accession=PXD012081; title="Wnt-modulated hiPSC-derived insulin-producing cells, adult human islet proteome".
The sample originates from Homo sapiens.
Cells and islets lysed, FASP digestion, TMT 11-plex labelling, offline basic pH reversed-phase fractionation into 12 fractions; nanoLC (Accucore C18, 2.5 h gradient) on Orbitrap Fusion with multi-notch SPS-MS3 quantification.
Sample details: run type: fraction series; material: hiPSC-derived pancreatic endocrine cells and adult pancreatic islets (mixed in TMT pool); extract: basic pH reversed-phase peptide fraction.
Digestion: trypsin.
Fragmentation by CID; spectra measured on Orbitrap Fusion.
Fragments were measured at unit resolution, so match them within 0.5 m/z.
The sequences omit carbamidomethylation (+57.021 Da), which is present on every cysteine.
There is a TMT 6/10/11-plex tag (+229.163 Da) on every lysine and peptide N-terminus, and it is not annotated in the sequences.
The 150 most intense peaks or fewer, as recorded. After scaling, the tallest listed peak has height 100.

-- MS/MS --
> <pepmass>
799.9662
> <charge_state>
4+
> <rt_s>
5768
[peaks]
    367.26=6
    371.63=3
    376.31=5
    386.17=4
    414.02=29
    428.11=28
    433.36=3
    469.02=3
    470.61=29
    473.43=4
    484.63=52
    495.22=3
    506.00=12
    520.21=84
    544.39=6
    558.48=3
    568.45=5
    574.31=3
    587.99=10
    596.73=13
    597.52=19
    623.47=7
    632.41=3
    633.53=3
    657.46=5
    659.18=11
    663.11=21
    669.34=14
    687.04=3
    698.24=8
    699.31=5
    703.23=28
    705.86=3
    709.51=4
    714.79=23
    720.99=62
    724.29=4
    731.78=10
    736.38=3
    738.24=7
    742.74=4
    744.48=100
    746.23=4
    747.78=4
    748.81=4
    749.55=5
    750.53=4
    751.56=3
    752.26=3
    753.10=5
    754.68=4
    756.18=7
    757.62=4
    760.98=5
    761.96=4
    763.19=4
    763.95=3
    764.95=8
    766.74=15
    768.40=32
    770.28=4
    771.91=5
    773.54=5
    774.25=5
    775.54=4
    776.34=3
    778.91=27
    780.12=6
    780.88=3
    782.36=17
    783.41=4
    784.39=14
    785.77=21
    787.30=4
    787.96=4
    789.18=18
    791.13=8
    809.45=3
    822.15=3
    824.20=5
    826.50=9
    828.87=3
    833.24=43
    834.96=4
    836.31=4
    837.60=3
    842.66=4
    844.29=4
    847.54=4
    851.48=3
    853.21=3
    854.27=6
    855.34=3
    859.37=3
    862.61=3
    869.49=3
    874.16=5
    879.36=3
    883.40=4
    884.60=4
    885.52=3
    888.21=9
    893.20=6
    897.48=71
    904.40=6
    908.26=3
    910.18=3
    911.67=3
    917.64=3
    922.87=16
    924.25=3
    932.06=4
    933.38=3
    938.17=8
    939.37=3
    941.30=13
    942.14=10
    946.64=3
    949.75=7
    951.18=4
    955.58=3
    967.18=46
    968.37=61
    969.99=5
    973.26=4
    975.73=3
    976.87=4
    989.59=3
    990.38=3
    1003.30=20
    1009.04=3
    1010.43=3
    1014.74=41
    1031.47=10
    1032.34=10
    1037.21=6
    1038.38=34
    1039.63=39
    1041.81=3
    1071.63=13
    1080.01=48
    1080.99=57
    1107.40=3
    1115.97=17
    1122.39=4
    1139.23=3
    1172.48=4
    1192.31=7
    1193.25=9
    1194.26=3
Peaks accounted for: 910.18 is y10, 967.18 is y11, 1139.23 is y13, 784.39 is y15^2, 833.24 is y16^2, 897.48 is y18^2, 1003.30 is y20^2, 1031.47 is y21^2, 1080.01 is y22^2, 854.27 is b4, 1038.38 is b6, 596.73 is b8^2, 766.74 is b12^2, 484.63 is b5^2 or y11^2, 1115.97 is b17^2 or y23^2, 855.34 is b4 M+1
Possible sequences:
1. KGPLIAPGPDGAPAKGDGPVGLGTPGGR (0.99)
PTMs: only the fixed ones
Molecular formula: C134[13C]12H241N36[15N]3O40
Theoretical neutral mass: 3195.8337 Da
Backbone bonds with an ion: 10 of 27
Source protein: Sodium- and chloride-dependent creatine transporter 1 (SLC6A8, P48029)
Residues the ladder does not order: K1-L4, I5-A6, P9-D10, G11-A12, A14-K15, G16-D17, P19-R28